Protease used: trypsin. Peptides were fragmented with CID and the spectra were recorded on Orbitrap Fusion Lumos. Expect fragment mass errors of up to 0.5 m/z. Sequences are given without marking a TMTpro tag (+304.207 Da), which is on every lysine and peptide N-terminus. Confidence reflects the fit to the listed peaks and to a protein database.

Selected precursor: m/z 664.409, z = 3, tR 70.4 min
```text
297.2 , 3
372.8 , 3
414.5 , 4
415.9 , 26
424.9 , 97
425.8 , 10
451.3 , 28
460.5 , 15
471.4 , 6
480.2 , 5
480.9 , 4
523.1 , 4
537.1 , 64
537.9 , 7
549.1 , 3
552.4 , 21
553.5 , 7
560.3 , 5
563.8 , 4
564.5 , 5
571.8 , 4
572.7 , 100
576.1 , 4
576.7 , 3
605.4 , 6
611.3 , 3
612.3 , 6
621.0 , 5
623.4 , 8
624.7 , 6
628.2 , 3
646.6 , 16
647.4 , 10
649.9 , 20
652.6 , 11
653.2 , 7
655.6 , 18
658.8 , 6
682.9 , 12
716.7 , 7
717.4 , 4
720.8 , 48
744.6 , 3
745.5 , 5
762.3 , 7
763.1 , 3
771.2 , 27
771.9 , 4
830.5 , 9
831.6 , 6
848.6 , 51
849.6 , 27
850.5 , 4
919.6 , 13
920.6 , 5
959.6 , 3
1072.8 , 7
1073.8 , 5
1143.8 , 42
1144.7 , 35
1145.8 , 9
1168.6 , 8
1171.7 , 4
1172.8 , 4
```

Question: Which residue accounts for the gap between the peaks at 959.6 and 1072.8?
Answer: Difference 113.2, in line with leucine or isoleucine (L/I) (residue mass 113.1).

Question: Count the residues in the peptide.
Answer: Its length is 13 residues.

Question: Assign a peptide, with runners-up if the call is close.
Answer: VIQVTNIAPQATK, probability 99%

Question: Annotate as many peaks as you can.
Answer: y5 2+ at 424.9 | y1 at 451.3 | y6 2+ at 460.5 | b7 2+ at 537.1 | y2 at 552.4 | y2 13C at 553.5 | b8 2+ at 572.7 | y3-H2O at 605.4 | b9 2+ at 621.0 | y3 at 623.4 | b11 2+ at 720.8 | b4 at 744.6 | b12 2+ at 771.2 | y5-H2O at 830.5 | y5 at 848.6 | y5 13C at 849.6 | y6 at 919.6 | y6 13C at 920.6 | b6 at 959.6 | b7 at 1072.8 | b7 13C at 1073.8 | b8 at 1143.8 | b8 13C at 1144.7

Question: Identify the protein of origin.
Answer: Splicing factor SRp54 (Srp54, O61646), residues 9 to 21.